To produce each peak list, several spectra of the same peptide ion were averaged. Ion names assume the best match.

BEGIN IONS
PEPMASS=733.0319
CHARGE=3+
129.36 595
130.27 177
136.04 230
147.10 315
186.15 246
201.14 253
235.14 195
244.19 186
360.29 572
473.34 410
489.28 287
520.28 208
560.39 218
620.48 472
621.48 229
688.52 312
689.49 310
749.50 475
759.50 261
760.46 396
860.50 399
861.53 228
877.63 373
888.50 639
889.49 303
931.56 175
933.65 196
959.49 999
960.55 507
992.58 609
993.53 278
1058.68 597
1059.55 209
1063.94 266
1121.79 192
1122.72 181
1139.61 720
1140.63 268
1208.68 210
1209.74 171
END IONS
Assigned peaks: 147.10 y1 | 360.29 y3 | 473.34 y4 | 620.48 y5 | 621.48 y5 M+1 | 688.52 b6 | 749.50 y6 | 759.50 b7 | 860.50 y7-NH3 or a8 | 877.63 y7 | 888.50 b8 | 889.49 b8 M+1 | 931.56 a9 | 959.49 b9 | 960.55 b9 M+1 | 992.58 y8 | 993.53 y8 M+1 | 1058.68 b10 | 1059.55 b10 M+1 | 1139.61 y9 | 1140.63 y9 M+1
Best match: KAPDFEAEAVFDQEFINVK (prob. 99%)
Modifications: none
Calculated monoisotopic mass: 2196.0739 Da
Intensity explained: 66%
Bond coverage: 12 of 18

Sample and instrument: organism=Zea mays. Peptide fragmentation: HCD. Fragment masses are of low resolution, good to about 0.5 m/z.